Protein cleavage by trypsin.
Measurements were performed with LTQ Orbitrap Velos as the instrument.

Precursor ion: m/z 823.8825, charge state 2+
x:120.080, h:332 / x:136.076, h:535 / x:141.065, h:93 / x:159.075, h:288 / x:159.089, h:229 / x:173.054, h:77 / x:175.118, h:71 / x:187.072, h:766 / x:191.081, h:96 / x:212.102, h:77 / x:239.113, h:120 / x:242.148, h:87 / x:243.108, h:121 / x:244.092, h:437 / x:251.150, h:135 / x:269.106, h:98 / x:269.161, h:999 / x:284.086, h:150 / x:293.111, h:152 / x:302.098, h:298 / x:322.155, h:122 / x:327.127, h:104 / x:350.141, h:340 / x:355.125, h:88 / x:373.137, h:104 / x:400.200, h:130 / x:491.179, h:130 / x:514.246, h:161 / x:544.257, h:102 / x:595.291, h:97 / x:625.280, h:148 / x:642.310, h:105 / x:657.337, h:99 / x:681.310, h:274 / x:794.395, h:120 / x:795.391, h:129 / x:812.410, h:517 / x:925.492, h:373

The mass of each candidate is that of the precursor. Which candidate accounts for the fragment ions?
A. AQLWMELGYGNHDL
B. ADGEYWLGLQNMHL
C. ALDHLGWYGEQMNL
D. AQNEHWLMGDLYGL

Best fit: B

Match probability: 99%
Matched peaks: imm(Y) (136.076), a(2) (159.075), imm(W) (159.089), internal-DG (173.054), b(2) (187.072), internal-LQ (242.148), internal-QN (243.108), b(3) (244.092), y(2)-H2O (251.150), internal-MH (269.106), y(2) (269.161), internal-DGE-H2O (284.086), internal-EY (293.111), internal-DGE (302.098), b(4)-H2O (355.125), b(4) (373.137), y(3) (400.200), y(4) (514.246), y(5)-NH3 (625.280), y(5) (642.310), y(7)-NH3 (795.391), y(7) (812.410), y(8) (925.492)